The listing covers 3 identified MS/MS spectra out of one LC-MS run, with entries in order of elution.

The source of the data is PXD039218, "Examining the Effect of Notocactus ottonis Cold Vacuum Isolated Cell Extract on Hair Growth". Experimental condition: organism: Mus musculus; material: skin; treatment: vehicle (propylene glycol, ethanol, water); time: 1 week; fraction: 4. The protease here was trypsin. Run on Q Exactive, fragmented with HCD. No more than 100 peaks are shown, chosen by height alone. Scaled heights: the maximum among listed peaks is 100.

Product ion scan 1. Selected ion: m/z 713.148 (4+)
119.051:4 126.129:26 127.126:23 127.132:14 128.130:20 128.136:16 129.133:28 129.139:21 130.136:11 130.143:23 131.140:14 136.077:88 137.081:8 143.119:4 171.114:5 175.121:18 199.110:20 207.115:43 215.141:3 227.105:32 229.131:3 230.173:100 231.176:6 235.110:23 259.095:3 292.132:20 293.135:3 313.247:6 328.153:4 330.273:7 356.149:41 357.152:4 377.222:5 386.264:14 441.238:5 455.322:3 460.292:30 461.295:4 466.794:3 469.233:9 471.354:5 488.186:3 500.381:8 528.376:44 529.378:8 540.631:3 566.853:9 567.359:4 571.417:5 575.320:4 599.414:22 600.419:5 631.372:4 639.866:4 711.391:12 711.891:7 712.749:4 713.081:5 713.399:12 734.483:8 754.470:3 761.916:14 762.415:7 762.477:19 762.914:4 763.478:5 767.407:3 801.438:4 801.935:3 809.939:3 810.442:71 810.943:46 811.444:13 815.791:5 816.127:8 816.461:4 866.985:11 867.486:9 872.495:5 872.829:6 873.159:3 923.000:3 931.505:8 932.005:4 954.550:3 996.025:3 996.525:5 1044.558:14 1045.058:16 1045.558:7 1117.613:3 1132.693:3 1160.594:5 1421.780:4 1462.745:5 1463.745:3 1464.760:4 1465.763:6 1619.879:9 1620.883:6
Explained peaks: 175.121 y1, 460.292 y4, 575.320 y5, 466.794 y6(2+), 1132.693 y8, 566.853 y8(2+), 631.372 y9(2+), 1421.780 y10, 711.391 y10(2+), 761.916 y11(2+), 1619.879 y12, 810.442 y12(2+), 540.631 y12(3+), 866.985 y13(2+), 931.505 y14(2+), 996.025 y15(2+), 1044.558 y16(2+), 815.791 y17(3+), 872.495 y19(3+), 235.110 b2, 292.132 b3, 762.477 b5, 1117.613 b8, 229.131 y2-17, 801.438 y12-18(2+), 923.000 y14-17(2+), 207.115 a2, 734.483 a5, 143.119 GL-28 internal, 171.114 GL internal, 199.110 PT internal, 215.141 TI internal, 227.105 PE internal, 259.095 EE internal, 356.149 PEE internal, 441.238 ELPT internal, 455.322 K(tmt)P internal, 469.233 PEEL internal, 471.354 LK(tmt) internal, 488.186 PTC(cam)E internal, 528.376 GLK(tmt) internal, 599.414 AGLK(tmt) internal, 136.077 Imm-Y, 230.173 whole tag, 126.129 tag reporter, 127.126 tag reporter, 127.132 tag reporter, 128.130 tag reporter, 128.136 tag reporter, 129.133 tag reporter, 129.139 tag reporter, 130.136 tag reporter, 130.143 tag reporter, 131.140 tag reporter, 137.081 Imm-Y M+1, 231.176 whole tag M+1, 293.135 b3 M+1, 357.152 PEE internal M+1, 461.295 y4 M+1, 529.378 GLK(tmt) internal M+1, 567.359 y8(2+) M+1, 600.419 AGLK(tmt) internal M+1, 711.891 y10(2+) M+1, 762.415 y11(2+) M+1, 762.914 y11(2+) M+2, 763.478 b5 M+1, 801.935 y12-18(2+) M+1, 810.943 y12(2+) M+1, 811.444 y12(2+) M+2, 816.127 y17(3+) M+1, 816.461 y17(3+) M+2, 867.486 y13(2+) M+1, 872.829 y19(3+) M+1, 873.159 y19(3+) M+2, 932.005 y14(2+) M+1, 996.525 y15(2+) M+1, 1045.058 y16(2+) M+1, 1045.558 y16(2+) M+2, 1620.883 y12 M+1
Candidate: YAGLK(tmt)PEELPTC(cam)ESLK(tmt)DTIAR [firm, 99%]
Matched intensity: 91%
Neutral mass: 2848.563 Da
Residues whose order the peaks leave open: Y1-A2, S14-L15, T18-A20

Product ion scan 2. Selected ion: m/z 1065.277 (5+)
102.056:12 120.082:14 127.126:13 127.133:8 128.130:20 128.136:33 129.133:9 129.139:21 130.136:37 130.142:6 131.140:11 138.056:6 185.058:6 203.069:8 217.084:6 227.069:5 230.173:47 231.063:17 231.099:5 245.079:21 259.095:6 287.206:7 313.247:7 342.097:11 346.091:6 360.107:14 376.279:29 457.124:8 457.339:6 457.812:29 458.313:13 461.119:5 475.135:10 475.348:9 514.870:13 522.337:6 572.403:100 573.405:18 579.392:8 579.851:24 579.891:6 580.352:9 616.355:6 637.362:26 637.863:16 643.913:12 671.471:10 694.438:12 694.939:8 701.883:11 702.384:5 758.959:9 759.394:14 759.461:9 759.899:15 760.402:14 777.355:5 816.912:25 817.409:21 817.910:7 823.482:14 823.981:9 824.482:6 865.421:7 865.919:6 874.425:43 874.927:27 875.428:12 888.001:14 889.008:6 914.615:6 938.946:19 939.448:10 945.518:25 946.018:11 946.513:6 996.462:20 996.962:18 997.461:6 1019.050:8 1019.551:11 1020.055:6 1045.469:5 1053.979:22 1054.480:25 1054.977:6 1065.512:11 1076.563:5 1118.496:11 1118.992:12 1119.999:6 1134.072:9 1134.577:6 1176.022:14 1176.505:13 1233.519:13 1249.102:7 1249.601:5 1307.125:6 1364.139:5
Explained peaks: 376.279 y1, 475.348 y2, 572.403 y3, 671.471 y4, 514.870 y5(2+), 579.392 y6(2+), 643.913 y7(2+), 694.438 y8(2+), 758.959 y9(2+), 823.482 y10(2+), 888.001 y11(2+), 945.518 y12(2+), 1019.050 y13(2+), 1076.563 y14(2+), 1134.072 y15(2+), 1249.102 y17(2+), 1364.139 y19(2+), 914.615 b4, 457.812 b4(2+), 522.337 b5(2+), 579.851 b6(2+), 637.362 b7(2+), 701.883 b8(2+), 759.394 b9(2+), 816.912 b10(2+), 874.425 b11(2+), 938.946 b12(2+), 996.462 b13(2+), 1053.979 b14(2+), 1118.496 b15(2+), 1176.022 b16(2+), 1233.519 b17(2+), 457.339 y2-18, 865.421 b11-18(2+), 203.069 DD-28 internal, 217.084 DE-28 internal, 227.069 DE-18 internal, 231.063 DD internal, 231.099 ET internal, 245.079 DE internal, 259.095 EE internal, 342.097 DED-18 internal, 346.091 DDD internal, 360.107 DED internal, 461.119 DDDD internal, 475.135 DEDD internal, 616.355 EEK(tmt) internal, 102.056 Imm-E, 120.082 Imm-F, 230.173 whole tag, 127.126 tag reporter, 127.133 tag reporter, 128.130 tag reporter, 128.136 tag reporter, 129.133 tag reporter, 129.139 tag reporter, 130.136 tag reporter, 130.142 tag reporter, 131.140 tag reporter, 458.313 b4(2+) M+1, 573.405 y3 M+1, 579.891 y6(2+) M+1, 580.352 b6(2+) M+1, 637.863 b7(2+) M+1, 694.939 y8(2+) M+1, 702.384 b8(2+) M+1, 759.461 y9(2+) M+1, 759.899 b9(2+) M+1, 760.402 b9(2+) M+2, 817.409 b10(2+) M+1, 817.910 b10(2+) M+2, 823.981 y10(2+) M+1, 824.482 y10(2+) M+2, 865.919 b11-18(2+) M+1, 874.927 b11(2+) M+1, 875.428 b11(2+) M+2, 939.448 b12(2+) M+1, 946.018 y12(2+) M+1, 946.513 y12(2+) M+2, 996.962 b13(2+) M+1, 997.461 b13(2+) M+2, 1019.551 y13(2+) M+1, 1020.055 y13(2+) M+2, 1054.480 b14(2+) M+1, 1054.977 b14(2+) M+2, 1118.992 b15(2+) M+1, 1134.577 y15(2+) M+1, 1249.601 y17(2+) M+1
Candidate: (tmt)-VK(tmt)LDEDDEDDDEDDEDDEDDDDDDFDEEETEEK(tmt)VPVK(tmt) via the M+1 peak [firm, 99%]
Matched intensity: 94%
Neutral mass: 5321.349 Da (M+1 peak)
Residues whose order the peaks leave open: V1-D4

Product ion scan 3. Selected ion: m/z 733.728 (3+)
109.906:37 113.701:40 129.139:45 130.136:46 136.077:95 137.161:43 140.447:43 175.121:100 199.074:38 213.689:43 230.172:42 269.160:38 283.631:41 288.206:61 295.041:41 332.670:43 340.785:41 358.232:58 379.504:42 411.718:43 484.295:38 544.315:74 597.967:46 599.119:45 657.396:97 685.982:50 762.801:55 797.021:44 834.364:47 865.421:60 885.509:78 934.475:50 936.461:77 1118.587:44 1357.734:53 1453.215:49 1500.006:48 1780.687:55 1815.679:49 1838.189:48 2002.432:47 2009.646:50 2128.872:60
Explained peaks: 175.121 y1, 865.421 y8, 936.461 y9, 358.232 b1, 544.315 b2, 657.396 b3, 885.509 b5, 136.077 Imm-Y, 230.172 whole tag, 129.139 tag reporter, 130.136 tag reporter
Candidate: (tmt)-QWLIDTLYAFNSGAVDR via the M+1 peak [good, 90%]
Matched intensity: 34%
Neutral mass: 2198.162 Da (M+1 peak)
Residues whose order the peaks leave open: I4-D5, T6-Y8, F10-D16